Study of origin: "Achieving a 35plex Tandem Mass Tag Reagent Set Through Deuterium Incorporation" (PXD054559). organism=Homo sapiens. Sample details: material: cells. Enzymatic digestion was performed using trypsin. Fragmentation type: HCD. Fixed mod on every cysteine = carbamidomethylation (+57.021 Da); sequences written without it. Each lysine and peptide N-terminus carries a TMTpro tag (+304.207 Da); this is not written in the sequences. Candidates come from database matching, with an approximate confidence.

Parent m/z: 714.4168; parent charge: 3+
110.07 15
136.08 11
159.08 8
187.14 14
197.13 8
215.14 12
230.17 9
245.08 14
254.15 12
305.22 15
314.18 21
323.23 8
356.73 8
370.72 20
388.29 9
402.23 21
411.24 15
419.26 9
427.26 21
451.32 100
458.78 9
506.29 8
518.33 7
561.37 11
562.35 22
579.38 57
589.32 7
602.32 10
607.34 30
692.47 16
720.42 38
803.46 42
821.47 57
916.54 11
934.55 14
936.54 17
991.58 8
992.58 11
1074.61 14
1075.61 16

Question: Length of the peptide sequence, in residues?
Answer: Length: 14 residues.

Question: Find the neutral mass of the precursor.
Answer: Mass (neutral) 2140.229 Da, computed as (m/z − 1.00728) × 3.

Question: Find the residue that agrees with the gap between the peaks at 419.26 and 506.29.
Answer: The gap amounts to 87.03; the matching residue is serine (S) at residue mass 87.03.

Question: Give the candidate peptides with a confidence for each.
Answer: NSTLTIGTIDEIQK (confidence 0.99)

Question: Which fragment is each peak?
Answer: 159.08 = int(GT), 187.14 = int(TL-CO), 197.13 = int(TL-H2O), 215.14 = int(TL), 245.08 = int(DE), 305.22 = tag ion, 419.26 = b1, 451.32 = y1, 506.29 = b2, 561.37 = y2-H2O, 562.35 = y2-NH3, 579.38 = y2, 607.34 = b3, 692.47 = y3, 720.42 = b4, 803.46 = b5-H2O, 821.47 = b5, 916.54 = b6-H2O, 934.55 = b6, 936.54 = y5, 991.58 = b7, 1074.61 = b8-H2O, 1075.61 = b8-H2O iso1